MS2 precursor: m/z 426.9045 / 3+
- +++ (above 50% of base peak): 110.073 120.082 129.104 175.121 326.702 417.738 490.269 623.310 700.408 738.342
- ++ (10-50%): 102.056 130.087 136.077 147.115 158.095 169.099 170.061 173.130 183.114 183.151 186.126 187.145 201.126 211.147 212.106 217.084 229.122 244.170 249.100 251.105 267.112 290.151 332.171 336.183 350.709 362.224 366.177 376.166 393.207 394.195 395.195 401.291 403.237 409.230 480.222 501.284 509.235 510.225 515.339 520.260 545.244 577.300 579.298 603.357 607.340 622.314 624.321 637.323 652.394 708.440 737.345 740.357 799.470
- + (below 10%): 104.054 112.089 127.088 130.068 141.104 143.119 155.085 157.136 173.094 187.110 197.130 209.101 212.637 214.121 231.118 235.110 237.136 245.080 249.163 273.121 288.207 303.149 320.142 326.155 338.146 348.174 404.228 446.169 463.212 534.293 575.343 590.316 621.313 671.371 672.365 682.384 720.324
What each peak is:
y4: 490.269
immonium H: 110.073
y1: 175.121
y6: 700.408
a2: 186.126
y2: 290.151
immonium E: 102.056
y5: 603.357
y3: 403.237
b5: 579.298
b4: 480.222
y7: 799.470
y1-NH3: 158.095
y6^2+: 350.709
y2-NH3: 273.121
b2: 214.121
immonium R-NH3: 112.089
Candidates:
#1 NVEHVPLSLDR (0.99)
Elemental formula: C55H91N17O18; Theoretical neutral mass: 1277.6728 Da; From protein: Proteasome subunit beta type-1 (PSMB1, P20618); Position in protein: 188-198

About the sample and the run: The sample was sourced from Homo sapiens. Experimental condition: strain: HK-2; material: cells; treatment: sodium oxalate. Proteins were proteolysed with trypsin. Fragmentation: HCD; instrument: Q Exactive.